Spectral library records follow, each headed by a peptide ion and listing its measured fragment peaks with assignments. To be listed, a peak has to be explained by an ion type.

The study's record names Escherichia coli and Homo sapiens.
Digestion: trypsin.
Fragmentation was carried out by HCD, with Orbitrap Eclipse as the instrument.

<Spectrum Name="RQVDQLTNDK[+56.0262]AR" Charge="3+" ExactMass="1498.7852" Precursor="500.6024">
<mz>101.071 175.119 187.107 197.128 215.102 215.139 244.093 246.156 250.135 285.167 314.165 356.240 384.235 421.230 430.277 482.236 494.599 494.931 545.304 599.326 610.296 627.321 642.321 659.347 712.410 740.405 742.385 743.368 760.395 873.478</mz>
<intensity>63 170 154 51 40 69 52 126 39 92 54 54 130 77 283 41 101 110 308 58 48 999 100 745 149 267 42 97 684 77</intensity>
<ion>"imm. Q" "y1" "internal-VD-CO" "internal-LT-H2O" "internal-VD" "internal-LT" "internal-DQ" "y2" "b4++" "b2" "b5++" "a3" "b3" "b7++" "y3" "b4-NH3" "prec-H2O+++" "prec-NH3+++" "y4" "a5" "b5-NH3" "b5" "y5-NH3" "y5" "a6" "b6" "y6-H2O" "y6-NH3" "y6" "y7"</ion>
</Spectrum>
Confidence in the match: fairly confident

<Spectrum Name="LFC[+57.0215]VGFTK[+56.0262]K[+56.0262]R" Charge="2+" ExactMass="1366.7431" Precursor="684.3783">
<mz>120.081 133.043 175.119 233.165 261.159 359.240 421.190 543.361 644.409 791.476 848.498 947.565 1107.595</mz>
<intensity>344 191 371 284 183 85 251 84 202 155 999 378 378</intensity>
<ion>"imm. F" "imm. C(cam)" "y1" "a2" "b2" "y2" "b3" "y3" "y4" "y5" "y6" "y7" "y8"</ion>
</Spectrum>
Confidence in the match: fairly confident